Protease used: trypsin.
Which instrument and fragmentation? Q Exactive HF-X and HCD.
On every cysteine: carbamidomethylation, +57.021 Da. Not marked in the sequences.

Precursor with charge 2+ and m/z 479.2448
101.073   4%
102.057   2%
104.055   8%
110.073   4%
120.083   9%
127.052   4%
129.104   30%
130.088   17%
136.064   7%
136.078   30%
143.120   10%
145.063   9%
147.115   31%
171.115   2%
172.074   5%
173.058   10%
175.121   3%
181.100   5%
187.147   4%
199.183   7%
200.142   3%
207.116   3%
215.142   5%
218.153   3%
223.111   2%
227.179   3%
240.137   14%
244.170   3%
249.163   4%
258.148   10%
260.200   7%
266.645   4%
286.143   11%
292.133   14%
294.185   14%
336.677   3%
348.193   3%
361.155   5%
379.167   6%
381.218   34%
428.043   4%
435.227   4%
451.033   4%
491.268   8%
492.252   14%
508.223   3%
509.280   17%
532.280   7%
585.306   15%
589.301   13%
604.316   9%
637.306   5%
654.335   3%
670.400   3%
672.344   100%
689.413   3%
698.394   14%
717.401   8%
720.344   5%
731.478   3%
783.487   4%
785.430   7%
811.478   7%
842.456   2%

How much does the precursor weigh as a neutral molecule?
Applying (m/z − 1.00728) × 2 yields 956.475 Da.

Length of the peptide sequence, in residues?
8 residues in total.

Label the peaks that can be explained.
{"101.073": "Q immonium", "120.083": "F immonium", "129.104": "y1-18", "130.088": "y1-17", "136.078": "Y immonium", "143.120": "internal-GI-28", "145.063": "a2", "147.115": "y1", "171.115": "internal-GI", "173.058": "b2", "258.148": "a3", "286.143": "b3", "292.133": "internal-YQ", "294.185": "y2", "336.677": "y5^2", "361.155": "internal-YQS-18", "379.167": "internal-YQS", "381.218": "y3", "491.268": "y4-18", "492.252": "y4-17", "509.280": "y4", "654.335": "y5-18", "672.344": "y5", "785.430": "y6", "842.456": "y7"}

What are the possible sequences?
DGIYQSFK
Certainty: high
Not ruled out: none close
Probably mixed in: KGDFVGIMGPSGSGK/3 at m/z 479.58, with y4 348.193, y5 435.227, y6 532.280, y7 589.301, b6 604.316, b7 717.401, y8 720.344